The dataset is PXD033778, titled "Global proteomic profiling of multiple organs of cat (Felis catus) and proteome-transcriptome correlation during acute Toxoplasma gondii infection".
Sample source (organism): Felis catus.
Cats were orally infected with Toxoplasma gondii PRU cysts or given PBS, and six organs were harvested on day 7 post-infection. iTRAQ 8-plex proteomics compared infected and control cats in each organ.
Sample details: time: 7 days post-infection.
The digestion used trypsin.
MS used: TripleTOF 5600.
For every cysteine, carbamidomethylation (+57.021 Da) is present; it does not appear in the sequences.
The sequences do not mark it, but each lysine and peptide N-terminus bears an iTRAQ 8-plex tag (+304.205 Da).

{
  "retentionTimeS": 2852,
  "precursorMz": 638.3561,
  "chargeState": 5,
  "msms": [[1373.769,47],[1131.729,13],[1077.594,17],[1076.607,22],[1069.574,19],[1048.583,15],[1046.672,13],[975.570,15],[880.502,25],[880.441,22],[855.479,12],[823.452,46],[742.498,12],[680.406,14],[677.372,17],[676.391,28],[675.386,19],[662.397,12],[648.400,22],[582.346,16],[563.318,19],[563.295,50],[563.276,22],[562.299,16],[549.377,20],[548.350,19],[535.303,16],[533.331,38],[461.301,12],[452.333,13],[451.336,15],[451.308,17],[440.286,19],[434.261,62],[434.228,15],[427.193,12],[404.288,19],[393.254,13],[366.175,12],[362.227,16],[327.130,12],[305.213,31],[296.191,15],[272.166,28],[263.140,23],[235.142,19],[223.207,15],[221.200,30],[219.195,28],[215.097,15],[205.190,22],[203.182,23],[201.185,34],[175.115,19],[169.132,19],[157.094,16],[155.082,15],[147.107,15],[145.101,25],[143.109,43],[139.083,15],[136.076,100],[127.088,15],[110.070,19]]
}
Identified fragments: 1046.672 y3+; 1373.769 y6+; 434.261 b1+; 563.295 b2+; 676.391 b3+; 823.452 b4+; 1076.607 b7+; 535.303 a2+; 648.400 a3+; 136.076 immonium Y; 305.213 whole tag
Hits:
  EEIFGPVLTVYVYPDDKYK (probable)
Mods: only the fixed ones
Molecular formula: C130[13C]21H231N30[15N]3O41
Theoretical neutral mass: 3186.7621 Da
Precursor mass error: -5.6 ppm
Matched intensity: 31%
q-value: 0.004
Source protein: Multifunctional fusion protein (ALDH4A1, A0ABI7YPM2)
Protein positions: 446-464
Precursor neutral mass: 3186.744 Da
Residues the ladder does not order: G5-V7, L8-Y13, P14-D16, K17-K19